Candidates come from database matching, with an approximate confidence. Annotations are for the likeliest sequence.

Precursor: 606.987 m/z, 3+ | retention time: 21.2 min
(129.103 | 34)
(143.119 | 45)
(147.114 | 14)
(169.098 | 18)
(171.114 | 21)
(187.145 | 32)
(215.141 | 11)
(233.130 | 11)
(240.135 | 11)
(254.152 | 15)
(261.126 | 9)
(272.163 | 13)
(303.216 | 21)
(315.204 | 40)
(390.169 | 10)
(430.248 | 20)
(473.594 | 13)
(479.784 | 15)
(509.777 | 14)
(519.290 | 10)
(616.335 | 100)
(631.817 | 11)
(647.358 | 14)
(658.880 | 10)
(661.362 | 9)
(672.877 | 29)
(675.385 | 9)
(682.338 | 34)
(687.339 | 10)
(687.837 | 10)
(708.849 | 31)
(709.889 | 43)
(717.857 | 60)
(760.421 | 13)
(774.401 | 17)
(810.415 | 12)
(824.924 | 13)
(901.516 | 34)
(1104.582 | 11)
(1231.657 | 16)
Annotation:
* 303.216 = y2 +KR
* 519.290 = y4 +TD
* 647.358 = y5 +Q
* 810.415 = y6 +Y
* 631.817 = y10^2
* 682.338 = y11^2 +T
* 717.857 = y12^2 +A
* 774.401 = y13^2 +I
* 824.924 = y14^2 +T
* 171.114 = b2 +GI
* 272.163 = b3 +T
* 708.849 = y12-H2O^2
* 254.152 = b3-H2O
* 143.119 = a2
Proposed peptide: GITIATAH[Oxidation]VEYQTDKR
Confidence: 70%
Precursor neutral mass: 1817.939 Da

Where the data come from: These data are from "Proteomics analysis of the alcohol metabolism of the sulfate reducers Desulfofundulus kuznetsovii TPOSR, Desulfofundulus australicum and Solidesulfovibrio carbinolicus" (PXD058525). The sample: material: cells; genotype: wild type; treatment: electron donor: ethanol; dose: 20 mM; medium: sulfate basal medium with cobalt and vitamin B12; time: mid-exponential phase. The peptides come from proteins digested with trypsin. Spectra were acquired by HCD fragmentation; the instrument was Orbitrap Exploris 480.